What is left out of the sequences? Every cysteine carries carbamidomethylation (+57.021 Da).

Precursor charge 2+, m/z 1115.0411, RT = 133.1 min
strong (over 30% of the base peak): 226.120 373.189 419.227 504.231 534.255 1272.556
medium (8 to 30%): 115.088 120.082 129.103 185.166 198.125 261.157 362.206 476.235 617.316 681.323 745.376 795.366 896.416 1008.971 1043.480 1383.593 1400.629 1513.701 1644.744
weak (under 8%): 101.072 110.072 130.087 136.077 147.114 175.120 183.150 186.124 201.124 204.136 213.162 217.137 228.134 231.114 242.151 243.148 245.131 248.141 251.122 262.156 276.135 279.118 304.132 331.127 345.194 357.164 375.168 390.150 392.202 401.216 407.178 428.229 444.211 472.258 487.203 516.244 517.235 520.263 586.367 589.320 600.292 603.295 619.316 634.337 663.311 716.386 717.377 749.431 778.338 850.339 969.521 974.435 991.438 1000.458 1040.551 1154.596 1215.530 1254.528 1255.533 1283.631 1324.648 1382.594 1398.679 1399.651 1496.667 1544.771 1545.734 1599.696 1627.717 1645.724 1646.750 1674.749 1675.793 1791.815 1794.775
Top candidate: VIPQFMLQGGDFTNFN[+0.9840]GTGGK (almost certain)
Modified residues: deamidation on N16 | Monoisotopic mass: 2228.0572 Da | Share of listed intensity explained: 77% | Protein: Peptidyl-prolyl cis-trans isomerase (CYP1, P22011) | Residues whose order the peaks leave open: V1-I2, P3-Q4, G10-D11
Peaks accounted for: y1+ 147.114, y2+ 204.136, y3+ 261.157, y4+ 362.206, y5+ 419.227, y6+ 534.255, y7+ 681.323, y8+ 795.366, y9+ 896.416, y10+ 1043.480, y12+ 1215.530, y13+ 1272.556, y14+ 1400.629, y15+ 1513.701, y16+ 1644.744, y17+ 1791.815, y19++ 1008.971, b2+ 213.162, b6+ 716.386, y1-H2O+ 129.103, y1-NH3+ 130.087, y2-H2O+ 186.124, y3-H2O+ 243.148, y5-H2O+ 401.216, y6-H2O+ 516.244, y7-H2O+ 663.311, y8-NH3+ 778.338, y13-NH3+ 1255.533, y14-H2O+ 1382.594, y14-NH3+ 1383.593, y15-NH3+ 1496.667, y16-NH3+ 1627.717, y19-NH3++ 1000.458, a2+ 185.166, internal-PQ-CO 198.125, internal-PQ 226.120, internal-LQ 242.151, internal-QF-CO 248.141, internal-FM-CO 251.122, internal-QF 276.135, internal-FM 279.118, internal-N[+0.9840]GTG 331.127, internal-PQF 373.189, internal-FML 392.202, internal-QFM 407.178, internal-PQFM 504.231, internal-QFML 520.263, internal-PQFML 617.316, internal-PQFMLQ 745.376, Imm-Q 101.072, Imm-F 120.082

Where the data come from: The biological source of the sample is Candida albicans. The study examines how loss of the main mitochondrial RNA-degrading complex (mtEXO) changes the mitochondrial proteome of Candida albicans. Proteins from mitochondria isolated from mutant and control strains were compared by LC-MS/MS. The sample: material: isolated mitochondria; extract: FASP trypsin digest. The peptides come from proteins digested with trypsin. Acquisition details: instrument LTQ Orbitrap Elite, fragmentation HCD.